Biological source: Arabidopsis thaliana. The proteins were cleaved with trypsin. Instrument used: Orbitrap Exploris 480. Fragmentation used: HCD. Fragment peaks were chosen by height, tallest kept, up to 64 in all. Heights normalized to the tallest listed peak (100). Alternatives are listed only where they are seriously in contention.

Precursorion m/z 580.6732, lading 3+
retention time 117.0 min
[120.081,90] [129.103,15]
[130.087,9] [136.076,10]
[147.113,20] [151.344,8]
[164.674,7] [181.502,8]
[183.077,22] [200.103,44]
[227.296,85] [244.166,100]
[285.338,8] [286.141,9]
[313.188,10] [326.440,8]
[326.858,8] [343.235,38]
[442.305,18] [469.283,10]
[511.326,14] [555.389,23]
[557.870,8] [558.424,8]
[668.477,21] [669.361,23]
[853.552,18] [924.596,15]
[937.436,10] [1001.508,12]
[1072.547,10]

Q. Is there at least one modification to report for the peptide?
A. No modifications to list.

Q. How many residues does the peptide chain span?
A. 17 residues in total.

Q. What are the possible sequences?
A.
  AQLGVEAFANALLVVPK (high, 99%)

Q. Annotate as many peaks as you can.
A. 147.113 y1 | 244.166 y2 | 343.235 y3 | 442.305 y4 | 555.389 y5 | 668.477 y6 | 853.552 y8 | 924.596 y9 | 200.103 b2 | 313.188 b3 | 469.283 b5 | 669.361 b7 | 1001.508 b10 | 1072.547 b11 | 129.103 y1-H2O | 130.087 y1-NH3 | 183.077 b2-NH3 | 286.141 int GVE | 120.081 immonium F